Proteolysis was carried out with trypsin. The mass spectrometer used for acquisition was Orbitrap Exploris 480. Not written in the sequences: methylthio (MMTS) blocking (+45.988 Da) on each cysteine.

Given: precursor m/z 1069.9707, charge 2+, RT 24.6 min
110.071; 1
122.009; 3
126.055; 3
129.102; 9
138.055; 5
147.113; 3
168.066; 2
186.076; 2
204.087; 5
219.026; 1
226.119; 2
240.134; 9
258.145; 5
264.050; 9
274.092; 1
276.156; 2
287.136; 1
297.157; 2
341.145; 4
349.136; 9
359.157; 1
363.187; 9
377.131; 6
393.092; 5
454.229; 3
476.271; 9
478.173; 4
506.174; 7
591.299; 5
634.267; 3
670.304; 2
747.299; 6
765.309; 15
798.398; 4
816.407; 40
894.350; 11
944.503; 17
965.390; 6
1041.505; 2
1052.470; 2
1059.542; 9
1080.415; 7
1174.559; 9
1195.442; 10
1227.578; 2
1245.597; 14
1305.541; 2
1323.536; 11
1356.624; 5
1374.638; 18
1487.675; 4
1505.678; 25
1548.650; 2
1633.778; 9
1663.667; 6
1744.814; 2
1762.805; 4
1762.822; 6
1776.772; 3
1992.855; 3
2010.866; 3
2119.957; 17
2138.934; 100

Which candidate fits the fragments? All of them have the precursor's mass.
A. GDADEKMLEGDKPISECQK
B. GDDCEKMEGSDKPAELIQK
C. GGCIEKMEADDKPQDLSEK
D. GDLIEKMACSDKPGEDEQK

C. Matches among the b and y ions: 3 for A, 3 for B, 27 for C and 2 for D.

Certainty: 0.99
Labelled peaks: 129.102 y1-H2O; 147.113 y1; 226.119 internal-PQ; 258.145 y2-H2O; 264.050 b3; 276.156 y2; 341.145 internal-PQD; 349.136 a4; 359.157 internal-DDK; 363.187 y3; 377.131 b4; 454.229 internal-PQDL; 476.271 y4; 506.174 b5; 591.299 y5; 634.267 b6; 670.304 internal-PQDLSE; 747.299 b7-H2O; 765.309 b7; 798.398 y7-H2O; 816.407 y7; 894.350 b8; 944.503 y8; 965.390 b9; 1059.542 y9; 1080.415 b10; 1174.559 y10; 1195.442 b11; 1227.578 y11-H2O; 1245.597 y11; 1323.536 b12; 1356.624 y12-H2O; 1374.638 y12; 1487.675 y13-H2O; 1505.678 y13; 1548.650 b14; 1633.778 y14; 1663.667 b15; 1744.814 y15-H2O; 1762.822 y15; 1776.772 b16; 2138.934 parent